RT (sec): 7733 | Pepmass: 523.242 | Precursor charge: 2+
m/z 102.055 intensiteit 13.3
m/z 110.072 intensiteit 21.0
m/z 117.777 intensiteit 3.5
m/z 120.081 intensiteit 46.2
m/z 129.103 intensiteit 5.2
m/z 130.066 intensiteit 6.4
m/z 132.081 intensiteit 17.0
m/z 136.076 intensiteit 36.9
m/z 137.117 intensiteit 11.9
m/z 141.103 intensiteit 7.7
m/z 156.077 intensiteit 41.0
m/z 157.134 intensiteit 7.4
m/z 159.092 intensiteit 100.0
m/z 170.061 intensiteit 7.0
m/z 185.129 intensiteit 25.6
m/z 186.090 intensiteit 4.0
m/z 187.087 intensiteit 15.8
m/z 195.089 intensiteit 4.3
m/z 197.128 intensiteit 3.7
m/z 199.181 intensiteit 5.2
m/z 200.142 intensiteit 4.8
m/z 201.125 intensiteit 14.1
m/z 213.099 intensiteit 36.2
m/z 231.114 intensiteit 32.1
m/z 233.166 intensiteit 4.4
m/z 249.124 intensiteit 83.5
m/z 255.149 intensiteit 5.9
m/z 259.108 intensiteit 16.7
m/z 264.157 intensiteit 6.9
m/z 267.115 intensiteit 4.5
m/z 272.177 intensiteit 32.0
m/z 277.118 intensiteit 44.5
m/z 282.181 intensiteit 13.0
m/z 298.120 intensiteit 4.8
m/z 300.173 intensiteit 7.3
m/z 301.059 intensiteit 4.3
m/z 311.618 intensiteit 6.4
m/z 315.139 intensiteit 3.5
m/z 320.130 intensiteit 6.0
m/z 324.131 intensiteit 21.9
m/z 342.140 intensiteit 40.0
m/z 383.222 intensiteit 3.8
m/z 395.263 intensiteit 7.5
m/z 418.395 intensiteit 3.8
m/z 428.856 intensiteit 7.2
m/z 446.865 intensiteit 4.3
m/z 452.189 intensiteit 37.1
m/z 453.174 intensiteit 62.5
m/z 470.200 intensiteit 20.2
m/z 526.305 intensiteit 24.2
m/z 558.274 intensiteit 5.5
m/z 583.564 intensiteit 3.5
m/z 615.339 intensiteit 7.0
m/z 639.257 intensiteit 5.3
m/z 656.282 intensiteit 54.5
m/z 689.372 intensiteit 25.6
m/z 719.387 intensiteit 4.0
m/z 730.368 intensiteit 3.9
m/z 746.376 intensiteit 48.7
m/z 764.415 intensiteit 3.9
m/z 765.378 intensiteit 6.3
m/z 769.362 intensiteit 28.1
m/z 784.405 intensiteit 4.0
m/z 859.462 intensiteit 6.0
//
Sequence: EFLWQEGH, 99%
Modifications: none; Elemental formula: C49H64N12O14; Bond coverage: 6 of 7; Species: Homo sapiens; Measured neutral mass: 1044.469 Da; Residues the ladder does not order: E1-F2
Assigned peaks:
mz,ion
159.092,imm(W)
249.124,a2
453.174,y4-NH3
656.282,y5
120.081,imm(F)
277.118,b2
156.077,y1
342.140,y3
452.189,y4-H2O
213.099,y2
272.177,int(LW-CO)
769.362,y6
324.131,y3-H2O
110.072,imm(H)
470.200,y4
259.108,b2-H2O
102.055,a1
300.173,int(LW)
320.130,y5-NH3++
558.274,b4-H2O
639.257,y5-NH3
195.089,y2-H2O

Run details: The biological source of the sample is Homo sapiens. The experiment used HCD for fragmentation.